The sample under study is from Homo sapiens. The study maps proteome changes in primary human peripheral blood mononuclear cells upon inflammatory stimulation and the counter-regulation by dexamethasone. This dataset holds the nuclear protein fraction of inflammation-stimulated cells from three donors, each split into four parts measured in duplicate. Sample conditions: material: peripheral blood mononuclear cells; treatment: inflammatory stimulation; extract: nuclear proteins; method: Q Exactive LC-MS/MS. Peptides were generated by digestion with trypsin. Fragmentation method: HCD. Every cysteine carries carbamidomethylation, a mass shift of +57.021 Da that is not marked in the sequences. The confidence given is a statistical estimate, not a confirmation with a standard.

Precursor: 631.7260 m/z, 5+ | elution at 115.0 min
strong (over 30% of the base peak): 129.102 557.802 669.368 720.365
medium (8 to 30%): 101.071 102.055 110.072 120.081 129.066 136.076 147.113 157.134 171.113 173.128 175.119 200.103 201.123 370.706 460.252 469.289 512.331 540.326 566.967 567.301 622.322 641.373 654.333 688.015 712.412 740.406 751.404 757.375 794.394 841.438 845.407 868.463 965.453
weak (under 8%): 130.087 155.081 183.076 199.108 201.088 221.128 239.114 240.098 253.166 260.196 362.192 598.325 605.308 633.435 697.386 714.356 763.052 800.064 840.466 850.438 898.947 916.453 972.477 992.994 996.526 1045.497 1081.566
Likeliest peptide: LRAQAEAQQPTFDALRDELRGAQEVGER
Conf.: 99%
Mods: none
Elemental formula: C132H216N44O46
From protein: Plectin (PLEC, Q15149)
Position in protein: 1272-1299
Assigned peaks: 101.071 (Q immonium) | 102.055 (E immonium) | 120.081 (F immonium) | 129.066 (internal GA) | 171.113 (internal PT-CO) | 175.119 (y1) | 183.076 (internal AE-H2O) | 199.108 (internal PT) | 200.103 (internal AQ) | 201.088 (internal AE) | 253.166 (b2-NH3) | 362.192 (b7-NH3++) | 370.706 (b7++) | 460.252 (y4) | 469.289 (b4) | 512.331 (a5) | 540.326 (b5) | 557.802 (y10++) | 566.967 (y15+++) | 567.301 (y15+++ M+1) | 605.308 (y16+++) | 622.322 (y11++) | 641.373 (a6) | 654.333 (y17+++) | 669.368 (b6) | 688.015 (y18+++) | 712.412 (a7) | 720.365 (y19+++) | 740.406 (b7) | 763.052 (y20+++) | 840.466 (a8) | 841.438 (y15-NH3++) | 845.407 (y8) | 868.463 (b8) | 898.947 (y16-NH3++) | 972.477 (y17-NH3++) | 996.526 (b9)